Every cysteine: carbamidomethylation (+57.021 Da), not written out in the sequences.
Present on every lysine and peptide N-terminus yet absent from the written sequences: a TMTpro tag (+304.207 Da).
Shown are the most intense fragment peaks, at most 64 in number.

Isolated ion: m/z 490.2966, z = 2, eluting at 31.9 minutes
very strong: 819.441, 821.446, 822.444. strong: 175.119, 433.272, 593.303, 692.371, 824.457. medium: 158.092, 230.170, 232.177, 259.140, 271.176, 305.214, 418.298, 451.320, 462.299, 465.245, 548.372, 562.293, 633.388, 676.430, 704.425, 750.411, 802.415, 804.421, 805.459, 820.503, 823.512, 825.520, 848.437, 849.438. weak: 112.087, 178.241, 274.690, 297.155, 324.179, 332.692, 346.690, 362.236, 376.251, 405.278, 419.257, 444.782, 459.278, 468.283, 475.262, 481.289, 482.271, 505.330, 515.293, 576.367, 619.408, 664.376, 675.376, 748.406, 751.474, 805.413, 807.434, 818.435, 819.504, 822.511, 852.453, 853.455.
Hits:
- LSAGATR - 99%
Mods: only the fixed ones
Molecular formula: C35[13C]7H75N11[15N]2O13
Calculated mass: 978.5783 Da
Intensity explained: 18%
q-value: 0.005
Precursor neutral mass: 978.579 Da
Specificity: one end was not made by the enzyme
Order not fixed by the main ion series: none
Explained peaks: 112.09 Imm-R-NH3, 158.09 y1-NH3, 175.12 y1, 259.14 y2-NH3, 305.21 intact tag, 418.30 b1, 475.26 y5, 481.29 precursor-H2O 2+, 505.33 b2, 548.37 a3, 562.29 y6, 576.37 b3, 633.39 b4, 676.43 a5, 704.43 b5

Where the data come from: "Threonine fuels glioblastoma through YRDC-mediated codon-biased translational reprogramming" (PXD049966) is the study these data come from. Taxonomy: Homo sapiens. The sample: strain: GSC456; material: glioblastoma stem cells; health: glioblastoma; fraction: 04. The protease here was trypsin. Mass spectrometer: Orbitrap Fusion Lumos. Fragmentation method: HCD.